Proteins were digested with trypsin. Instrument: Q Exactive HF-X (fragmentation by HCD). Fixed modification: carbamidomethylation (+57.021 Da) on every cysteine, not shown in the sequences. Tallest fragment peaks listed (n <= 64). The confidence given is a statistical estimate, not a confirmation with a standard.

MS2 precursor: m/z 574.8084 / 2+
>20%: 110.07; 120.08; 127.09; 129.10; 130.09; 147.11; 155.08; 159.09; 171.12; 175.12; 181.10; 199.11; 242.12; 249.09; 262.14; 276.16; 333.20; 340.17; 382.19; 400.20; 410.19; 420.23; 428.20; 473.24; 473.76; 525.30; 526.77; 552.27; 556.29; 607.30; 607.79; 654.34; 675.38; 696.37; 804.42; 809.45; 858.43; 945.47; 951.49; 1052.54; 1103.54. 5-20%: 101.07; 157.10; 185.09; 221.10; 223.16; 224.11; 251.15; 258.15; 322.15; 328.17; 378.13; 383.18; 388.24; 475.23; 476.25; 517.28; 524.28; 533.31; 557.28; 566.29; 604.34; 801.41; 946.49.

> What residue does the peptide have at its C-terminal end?
Lysine [K].

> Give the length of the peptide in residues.
The peptide is 10 residues long.

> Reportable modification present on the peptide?
No, nothing to report.

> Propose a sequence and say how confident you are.
TTHIASYLDK
Probability correct: 99%
Other candidates: nothing close

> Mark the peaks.
110.07	imm(H)
129.10	y1-H2O
130.09	y1-NH3
147.11	y1
185.09	b2-H2O
262.14	y2
322.15	b3-H2O
340.17	b3
473.76	y8^2
524.28	b5
566.29	precursor-NH3^2
696.37	y6
809.45	y7
Further peaks fit a co-eluting peptide: M[+15.9949]TELQGTSGFEHNVR, 3+, precursor 574.61. Ions: y1 175.12, b2 249.09, b3 378.13, y3 388.24, y4 525.30, y5 654.34, y6 801.41, y7 858.43, y8 945.47, y10 1103.54